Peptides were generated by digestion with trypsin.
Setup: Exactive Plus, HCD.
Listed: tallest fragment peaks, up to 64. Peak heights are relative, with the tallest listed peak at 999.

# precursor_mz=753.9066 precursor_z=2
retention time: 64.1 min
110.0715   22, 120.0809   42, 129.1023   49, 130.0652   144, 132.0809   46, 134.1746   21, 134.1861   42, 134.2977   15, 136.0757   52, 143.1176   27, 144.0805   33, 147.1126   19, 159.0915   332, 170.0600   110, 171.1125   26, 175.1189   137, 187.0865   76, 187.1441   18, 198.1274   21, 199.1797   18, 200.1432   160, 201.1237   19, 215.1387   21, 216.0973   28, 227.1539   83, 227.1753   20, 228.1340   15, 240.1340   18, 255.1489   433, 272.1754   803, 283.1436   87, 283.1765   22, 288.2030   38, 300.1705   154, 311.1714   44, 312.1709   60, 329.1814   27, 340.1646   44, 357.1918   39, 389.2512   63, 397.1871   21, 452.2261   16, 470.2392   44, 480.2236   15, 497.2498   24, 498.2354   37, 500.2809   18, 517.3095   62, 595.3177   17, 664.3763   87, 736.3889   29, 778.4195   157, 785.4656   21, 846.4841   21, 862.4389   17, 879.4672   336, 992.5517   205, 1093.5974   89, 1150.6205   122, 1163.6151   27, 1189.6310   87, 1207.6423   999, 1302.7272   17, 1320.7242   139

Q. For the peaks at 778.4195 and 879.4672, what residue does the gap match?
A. The match is threonine (T): gap 101.0477, residue mass 101.0477.

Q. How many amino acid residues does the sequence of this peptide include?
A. 13 residues in total.

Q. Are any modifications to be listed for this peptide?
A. None to report.

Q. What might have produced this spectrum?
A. WLGGTLTNFQTIR
Probability correct: 0.99
Alternatives: nothing close

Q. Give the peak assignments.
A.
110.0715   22 ?, 120.0809   42 immonium F, 129.1023   49 ?, 130.0652   144 ?, 132.0809   46 ?, 134.1746   21 ?, 134.1861   42 ?, 134.2977   15 ?, 136.0757   52 ?, 143.1176   27 int(LG-28), 144.0805   33 ?, 147.1126   19 ?, 159.0915   332 immonium W, 170.0600   110 ?, 171.1125   26 int(LG), 175.1189   137 y1, 187.0865   76 ?, 187.1441   18 int(TL-28), 198.1274   21 ?, 199.1797   18 ?, 200.1432   160 ?, 201.1237   19 ?, 215.1387   21 int(TL), 216.0973   28 int(TN), 227.1539   83 ?, 227.1753   20 ?, 228.1340   15 int(LGG), 240.1340   18 ?, 255.1489   433 ?, 272.1754   803 a2, 283.1436   87 ?, 283.1765   22 ?, 288.2030   38 y2, 300.1705   154 b2, 311.1714   44 int(LTN-18), 312.1709   60 ?, 329.1814   27 int(LTN), 340.1646   44 ?, 357.1918   39 b3, 389.2512   63 y3, 397.1871   21 ?, 452.2261   16 ?, 470.2392   44 ?, 480.2236   15 ?, 497.2498   24 b5-18, 498.2354   37 ?, 500.2809   18 y4-17, 517.3095   62 y4, 595.3177   17 y11-18^2, 664.3763   87 y5, 736.3889   29 ?, 778.4195   157 y6, 785.4656   21 ?, 846.4841   21 ?, 862.4389   17 y7-17, 879.4672   336 y7, 992.5517   205 y8, 1093.5974   89 y9, 1150.6205   122 y10, 1163.6151   27 ?, 1189.6310   87 y11-18, 1207.6423   999 y11, 1302.7272   17 y12-18, 1320.7242   139 y12